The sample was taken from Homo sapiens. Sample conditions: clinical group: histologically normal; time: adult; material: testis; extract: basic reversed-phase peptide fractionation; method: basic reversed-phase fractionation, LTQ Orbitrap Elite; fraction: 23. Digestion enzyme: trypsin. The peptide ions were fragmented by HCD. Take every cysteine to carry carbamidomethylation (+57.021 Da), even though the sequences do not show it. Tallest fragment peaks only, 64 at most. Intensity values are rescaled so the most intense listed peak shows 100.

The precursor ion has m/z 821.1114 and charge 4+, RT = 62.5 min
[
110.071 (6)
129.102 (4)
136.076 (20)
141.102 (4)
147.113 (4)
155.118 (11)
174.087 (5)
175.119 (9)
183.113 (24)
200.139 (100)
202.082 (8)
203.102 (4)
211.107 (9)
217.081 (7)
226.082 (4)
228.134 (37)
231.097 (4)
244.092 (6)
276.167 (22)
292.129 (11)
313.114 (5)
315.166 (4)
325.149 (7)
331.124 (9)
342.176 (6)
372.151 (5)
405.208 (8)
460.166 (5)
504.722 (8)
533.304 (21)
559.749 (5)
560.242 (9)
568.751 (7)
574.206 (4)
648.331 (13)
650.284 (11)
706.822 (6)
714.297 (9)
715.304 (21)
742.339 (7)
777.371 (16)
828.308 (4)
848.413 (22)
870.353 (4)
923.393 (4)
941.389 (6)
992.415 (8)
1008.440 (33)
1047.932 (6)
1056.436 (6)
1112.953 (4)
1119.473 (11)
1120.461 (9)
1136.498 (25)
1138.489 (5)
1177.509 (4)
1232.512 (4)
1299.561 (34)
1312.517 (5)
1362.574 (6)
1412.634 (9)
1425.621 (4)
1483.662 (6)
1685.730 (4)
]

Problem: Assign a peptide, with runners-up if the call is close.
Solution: NLNSENEQLQEHCAMAIYQCAEDKETR (99%)

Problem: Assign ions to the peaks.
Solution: [(200.139, "a2"), (228.134, "b2"), (1299.561, "b11"), (1008.440, "y8"), (1136.498, "y9"), (276.167, "y2"), (848.413, "y7"), (533.304, "y4"), (136.076, "Imm-Y"), (777.371, "y6"), (648.331, "y5"), (292.129, "int(YQ)"), (1119.473, "y9-NH3"), (650.284, "y10²⁺"), (175.119, "y1"), (211.107, "b2-NH3"), (1412.634, "y11"), (560.242, "y9-NH3²⁺"), (1120.461, "y18²⁺"), (331.124, "int(NSE)"), (504.722, "y8²⁺"), (405.208, "y3"), (202.082, "int(NS)"), (568.751, "y9²⁺"), (325.149, "b3-NH3"), (742.339, "y12²⁺"), (217.081, "int(SE)"), (244.092, "int(EN)"), (342.176, "b3"), (1362.574, "y22²⁺"), (706.822, "y11²⁺"), (1483.662, "y12"), (1047.932, "y17-NH3²⁺"), (110.071, "Imm-H"), (1056.436, "y17²⁺"), (559.749, "y9-H2O²⁺"), (313.114, "int(NSE-H2O)"), (174.087, "int(NS-CO)"), (460.166, "int(SENE)"), (372.151, "int(NEQ)"), (203.102, "int(ET-CO)"), (923.393, "y15²⁺"), (315.166, "int(LNS)"), (231.097, "int(ET)"), (1685.730, "y14"), (226.082, "int(EN-H2O)")]

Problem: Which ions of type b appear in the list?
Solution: b2, b3 and b11.